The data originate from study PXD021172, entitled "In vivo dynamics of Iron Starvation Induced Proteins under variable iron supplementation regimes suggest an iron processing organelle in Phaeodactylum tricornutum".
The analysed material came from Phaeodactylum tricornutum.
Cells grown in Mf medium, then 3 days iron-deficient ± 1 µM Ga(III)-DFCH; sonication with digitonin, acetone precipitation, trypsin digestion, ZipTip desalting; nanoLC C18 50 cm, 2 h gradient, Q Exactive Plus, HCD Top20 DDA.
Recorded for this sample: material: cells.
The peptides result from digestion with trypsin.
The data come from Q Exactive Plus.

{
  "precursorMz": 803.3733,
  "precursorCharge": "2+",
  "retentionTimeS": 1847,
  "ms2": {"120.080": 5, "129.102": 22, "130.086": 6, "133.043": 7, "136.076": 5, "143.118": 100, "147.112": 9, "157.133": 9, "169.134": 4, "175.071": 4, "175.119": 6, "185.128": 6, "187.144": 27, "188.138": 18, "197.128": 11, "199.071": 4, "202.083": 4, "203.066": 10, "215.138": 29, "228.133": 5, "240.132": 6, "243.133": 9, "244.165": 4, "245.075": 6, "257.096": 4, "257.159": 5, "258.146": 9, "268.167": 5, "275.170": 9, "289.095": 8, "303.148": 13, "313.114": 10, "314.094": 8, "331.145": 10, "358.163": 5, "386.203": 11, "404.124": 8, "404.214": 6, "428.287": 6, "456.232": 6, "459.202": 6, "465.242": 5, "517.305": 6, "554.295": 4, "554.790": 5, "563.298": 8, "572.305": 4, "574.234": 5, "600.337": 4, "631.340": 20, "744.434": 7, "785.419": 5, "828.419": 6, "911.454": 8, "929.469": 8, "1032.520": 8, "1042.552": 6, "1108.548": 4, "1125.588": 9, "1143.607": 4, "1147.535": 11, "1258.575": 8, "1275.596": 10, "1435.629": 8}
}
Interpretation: [+57.0215]-IC[+57.0215]QDC[+57.0215]QINLEQK (strong, 85%)
Modifications: carbamidomethylation on the N-terminus, carbamidomethylation on C2 and carbamidomethylation on C5 | Chemical formula: C64H108N20O24S2 | Calculated monoisotopic mass: 1604.7287 Da | Error: +2.1 ppm | Matched intensity: 59% | Bond coverage: 10 of 11 | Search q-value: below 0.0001 | From protein: Large ribosomal subunit protein uL4c (rpl4, A0T0H9) | Residues: 147-158
What each peak is: 129.102 y(1)-H2O | 130.086 y(1)-NH3 | 133.043 Imm-C(cam) | 143.118 a(1) | 147.112 y(1) | 215.138 internal LE-CO | 228.133 internal IN | 243.133 internal LE | 257.159 y(2)-H2O | 258.146 y(2)-NH3 | 275.170 y(2) | 289.095 internal C[+57.0215]Q | 303.148 a(2) | 331.145 b(2) | 386.203 y(3)-H2O | 404.124 internal C[+57.0215]QD | 404.214 y(3) | 459.202 b(3) | 517.305 y(4) | 574.234 b(4) | 631.340 y(5) | 744.434 y(6) | 1032.520 y(8) | 1147.535 y(9) | 1258.575 y(10)-NH3 | 1275.596 y(10) | 1435.629 y(11)